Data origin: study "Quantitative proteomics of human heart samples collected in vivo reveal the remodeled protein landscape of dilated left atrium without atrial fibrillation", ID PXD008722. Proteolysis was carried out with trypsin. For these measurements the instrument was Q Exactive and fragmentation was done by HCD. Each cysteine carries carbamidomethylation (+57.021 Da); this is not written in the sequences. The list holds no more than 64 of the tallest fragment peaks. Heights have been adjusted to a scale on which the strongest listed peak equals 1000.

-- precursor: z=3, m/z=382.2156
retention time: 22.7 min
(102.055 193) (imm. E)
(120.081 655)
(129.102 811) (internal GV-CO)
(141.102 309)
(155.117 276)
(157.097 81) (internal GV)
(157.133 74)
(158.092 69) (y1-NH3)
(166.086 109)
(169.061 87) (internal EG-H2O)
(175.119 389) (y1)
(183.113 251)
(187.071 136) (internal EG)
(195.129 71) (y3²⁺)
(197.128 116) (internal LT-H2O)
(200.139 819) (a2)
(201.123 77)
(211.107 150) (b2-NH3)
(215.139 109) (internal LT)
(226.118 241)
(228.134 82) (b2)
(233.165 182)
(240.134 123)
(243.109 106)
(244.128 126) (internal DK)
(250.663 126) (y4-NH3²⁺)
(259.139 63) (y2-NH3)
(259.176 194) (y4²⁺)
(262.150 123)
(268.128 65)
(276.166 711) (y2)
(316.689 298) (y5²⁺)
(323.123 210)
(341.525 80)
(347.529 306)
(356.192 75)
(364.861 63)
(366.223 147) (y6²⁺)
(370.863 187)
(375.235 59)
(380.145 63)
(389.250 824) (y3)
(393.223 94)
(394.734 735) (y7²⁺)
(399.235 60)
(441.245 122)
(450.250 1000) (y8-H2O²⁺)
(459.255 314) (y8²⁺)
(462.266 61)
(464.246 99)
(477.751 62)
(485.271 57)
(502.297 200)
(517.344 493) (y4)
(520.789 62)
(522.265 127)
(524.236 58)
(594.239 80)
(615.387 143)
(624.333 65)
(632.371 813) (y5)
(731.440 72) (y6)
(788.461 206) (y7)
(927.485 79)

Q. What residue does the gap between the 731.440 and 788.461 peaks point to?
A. The peaks are 57.021 apart, matching glycine (G) with residue mass 57.021.

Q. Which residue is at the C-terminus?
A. Arginine (R).

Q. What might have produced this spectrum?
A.
1. NIEGVDKLTR	confident

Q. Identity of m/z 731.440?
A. m/z 731.440 is identified as y6, representing the last 6 residues (VDKLTR), charge 1+.